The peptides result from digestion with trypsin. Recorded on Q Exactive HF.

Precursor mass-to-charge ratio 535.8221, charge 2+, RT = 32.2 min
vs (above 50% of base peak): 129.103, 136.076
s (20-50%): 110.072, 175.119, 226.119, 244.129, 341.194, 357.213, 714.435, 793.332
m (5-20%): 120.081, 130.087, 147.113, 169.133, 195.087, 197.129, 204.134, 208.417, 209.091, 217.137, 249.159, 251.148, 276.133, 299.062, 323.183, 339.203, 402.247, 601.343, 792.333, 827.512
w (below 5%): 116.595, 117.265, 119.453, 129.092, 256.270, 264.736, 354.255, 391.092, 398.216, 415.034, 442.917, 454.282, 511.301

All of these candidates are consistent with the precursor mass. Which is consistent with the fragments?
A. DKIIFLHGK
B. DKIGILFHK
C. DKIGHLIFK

A, sequence DKIIFLHGK. Matched b and y fragment ions: 9 for A, 5 for B and 5 for C.

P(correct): 99%
Peak annotations:
- 110.072: H immonium
- 120.081: F immonium
- 129.103: y1-H2O
- 130.087: y1-NH3
- 147.113: y1
- 195.087: internal HG
- 204.134: y2
- 226.119: b2-H2O
- 244.129: b2
- 251.148: internal LH
- 323.183: y3-H2O
- 339.203: b3-H2O
- 341.194: y3
- 357.213: b3
- 398.216: internal FLH
- 454.282: y4
- 511.301: internal IFLH
- 601.343: y5
- 714.435: y6
- 827.512: y7